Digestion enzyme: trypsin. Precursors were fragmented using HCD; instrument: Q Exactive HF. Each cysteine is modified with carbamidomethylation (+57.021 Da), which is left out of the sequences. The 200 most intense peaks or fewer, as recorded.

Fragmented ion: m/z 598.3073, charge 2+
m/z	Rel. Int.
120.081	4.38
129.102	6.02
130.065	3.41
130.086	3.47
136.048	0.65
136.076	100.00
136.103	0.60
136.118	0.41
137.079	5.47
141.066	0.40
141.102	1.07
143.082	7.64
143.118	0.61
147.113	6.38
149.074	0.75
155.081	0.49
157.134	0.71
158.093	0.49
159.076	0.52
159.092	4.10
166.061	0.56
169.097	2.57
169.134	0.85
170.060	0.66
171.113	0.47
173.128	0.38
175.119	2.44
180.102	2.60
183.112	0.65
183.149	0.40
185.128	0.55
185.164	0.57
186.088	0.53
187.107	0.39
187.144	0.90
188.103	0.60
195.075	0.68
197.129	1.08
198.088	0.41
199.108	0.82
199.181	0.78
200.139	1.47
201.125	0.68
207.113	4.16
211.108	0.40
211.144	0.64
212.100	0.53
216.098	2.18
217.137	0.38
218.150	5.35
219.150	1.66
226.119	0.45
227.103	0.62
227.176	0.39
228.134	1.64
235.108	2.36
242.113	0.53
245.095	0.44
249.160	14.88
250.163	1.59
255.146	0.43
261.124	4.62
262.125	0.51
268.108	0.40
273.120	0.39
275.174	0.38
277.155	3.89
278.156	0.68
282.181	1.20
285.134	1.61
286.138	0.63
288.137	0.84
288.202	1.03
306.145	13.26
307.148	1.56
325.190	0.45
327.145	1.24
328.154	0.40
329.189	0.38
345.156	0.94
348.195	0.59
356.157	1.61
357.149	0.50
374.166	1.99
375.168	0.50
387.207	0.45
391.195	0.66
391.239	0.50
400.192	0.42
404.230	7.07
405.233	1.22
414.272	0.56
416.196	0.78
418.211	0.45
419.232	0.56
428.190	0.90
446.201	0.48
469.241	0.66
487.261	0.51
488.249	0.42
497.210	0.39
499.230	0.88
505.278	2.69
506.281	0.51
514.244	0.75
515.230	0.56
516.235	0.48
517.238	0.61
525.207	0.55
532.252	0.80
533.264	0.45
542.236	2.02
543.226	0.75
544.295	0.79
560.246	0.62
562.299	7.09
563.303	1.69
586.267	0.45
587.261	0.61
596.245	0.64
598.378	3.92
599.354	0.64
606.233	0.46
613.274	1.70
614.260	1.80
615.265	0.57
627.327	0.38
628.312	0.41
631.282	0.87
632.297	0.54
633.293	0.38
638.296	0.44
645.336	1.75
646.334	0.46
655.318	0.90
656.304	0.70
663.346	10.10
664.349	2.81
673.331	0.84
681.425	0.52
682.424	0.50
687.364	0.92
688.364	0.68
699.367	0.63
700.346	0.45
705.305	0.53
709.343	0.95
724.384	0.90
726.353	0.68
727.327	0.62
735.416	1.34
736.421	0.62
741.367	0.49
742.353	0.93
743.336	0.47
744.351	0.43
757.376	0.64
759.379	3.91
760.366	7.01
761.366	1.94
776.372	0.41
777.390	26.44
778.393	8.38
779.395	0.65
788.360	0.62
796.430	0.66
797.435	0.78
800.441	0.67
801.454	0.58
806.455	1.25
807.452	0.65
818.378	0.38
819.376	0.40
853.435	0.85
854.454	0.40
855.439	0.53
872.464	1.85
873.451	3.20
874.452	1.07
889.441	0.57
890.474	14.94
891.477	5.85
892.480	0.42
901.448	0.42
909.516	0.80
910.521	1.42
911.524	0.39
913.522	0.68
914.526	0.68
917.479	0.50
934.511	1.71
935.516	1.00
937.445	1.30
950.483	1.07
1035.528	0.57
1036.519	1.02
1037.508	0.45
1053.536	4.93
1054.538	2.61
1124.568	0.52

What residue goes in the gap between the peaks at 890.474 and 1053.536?
The residue matching the gap of 163.062 is tyrosine (Y), residue mass 163.063.

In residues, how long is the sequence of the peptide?
11 amino acid residues.

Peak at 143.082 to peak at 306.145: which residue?
The gap equals 163.063 and corresponds to tyrosine (Y), which has a residue mass of 163.063.

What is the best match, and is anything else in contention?
AAYLNTGTWAK
How sure: 99%

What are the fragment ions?
- 136.076: immonium Y
- 777.390: y7+
- 890.474: y8+
- 249.160: internal YL-CO
- 306.145: b3+
- 663.346: y6+
- 778.393: y7+ M+1
- 143.082: b2+
- 562.299: y5+
- 404.230: y3+
- 760.366: y7-NH3+
- 147.113: y1+
- 129.102: y1-H2O+
- 891.477: y8+ M+1
- 137.079: immonium Y M+1
- 218.150: y2+
- 1053.536: y9+
- 207.113: internal AY-CO
- 159.092: immonium W
- 759.379: y7-H2O+
- 277.155: internal YL
- 130.086: y1-NH3+
- 873.451: y8-NH3+
- 664.349: y6+ M+1
- 505.278: y4+
- 1054.538: y9+ M+1
- 235.108: internal AY
- 216.098: internal NT
- 374.166: internal NTGT
- 761.366: y7-NH3+ M+1
- 872.464: y8-H2O+
- 645.336: y6-H2O+
- 563.303: y5+ M+1
- 228.134: internal LN
- 250.163: internal YL-CO M+1
- 307.148: b3+ M+1
- 200.139: y2-H2O+
- 327.145: internal GTW-H2O
- 405.233: y3+ M+1
- 874.452: y8-NH3+ M+1
- 1036.519: y9-NH3+
- 345.156: internal GTW
- 673.331: b7-H2O+
- 288.137: b3-H2O+
- 416.196: internal GTWA
- 201.125: y2-NH3+
- 278.156: internal YL M+1
- 391.195: internal YLN
- 779.395: y7+ M+2
- 188.103: internal NT-CO
- 348.195: internal AYL
- 1035.528: y9-H2O+
- 419.232: b4+
- 1124.568: y10+
- 159.076: internal TG
- 506.281: y4+ M+1
- 375.168: internal NTGT M+1
- 446.201: internal TGTW
- 646.334: y6-H2O+ M+1
- 387.207: y3-NH3+
- 488.249: y4-NH3+
- 892.480: y8+ M+2
- 198.088: internal NT-H2O
- 141.066: internal TG-H2O
- 273.120: internal NTG

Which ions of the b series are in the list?
b2, b3 and b4.

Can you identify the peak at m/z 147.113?
At m/z 147.113: y1+, corresponding to the last residue (K), charge 1+.